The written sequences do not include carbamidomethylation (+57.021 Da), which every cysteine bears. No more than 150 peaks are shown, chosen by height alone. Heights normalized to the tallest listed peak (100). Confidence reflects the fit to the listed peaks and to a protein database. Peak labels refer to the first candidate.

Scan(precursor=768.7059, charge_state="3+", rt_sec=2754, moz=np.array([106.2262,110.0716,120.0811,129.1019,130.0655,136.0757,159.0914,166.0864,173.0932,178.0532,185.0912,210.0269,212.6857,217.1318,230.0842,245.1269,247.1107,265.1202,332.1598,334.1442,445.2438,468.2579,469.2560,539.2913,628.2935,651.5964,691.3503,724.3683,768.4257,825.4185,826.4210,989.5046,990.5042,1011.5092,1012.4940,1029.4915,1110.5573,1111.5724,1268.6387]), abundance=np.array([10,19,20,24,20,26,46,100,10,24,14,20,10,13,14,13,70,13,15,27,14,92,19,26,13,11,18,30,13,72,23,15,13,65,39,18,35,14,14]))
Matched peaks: y4 (468.26), y5 +A (539.29), y7 +NA (724.37), y8 +T (825.42), y9 +W (1011.51), y10 +V (1110.56), y12 +SA (1268.64), y20 2+ (1029.49), b2 +VM(ox) (247.11), b3 +S (334.14), b6 +PFL (691.35), y1-H2O (129.10), int SP (185.09), int PF-CO (217.13), int PF (245.13), int SPF (332.16), int SPFL (445.24), immonium H (110.07), immonium F (120.08), immonium W (159.09), y8 isotope (826.42)
Proposed peptides:
1. VM(ox)SPFLSNGSSAVWTNAAPSHK	90%
Theoretical neutral mass: 2303.1005 Da; Intensity explained: 64%; Bonds covered: 10 of 21; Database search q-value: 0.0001; Residues the ladder does not order: V1-M2, P4-L6, S7-S10, S11-A12, N16-A17, P19-K22

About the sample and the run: Digestion protease: trypsin. For these measurements the instrument was Q Exactive and fragmentation was done by HCD.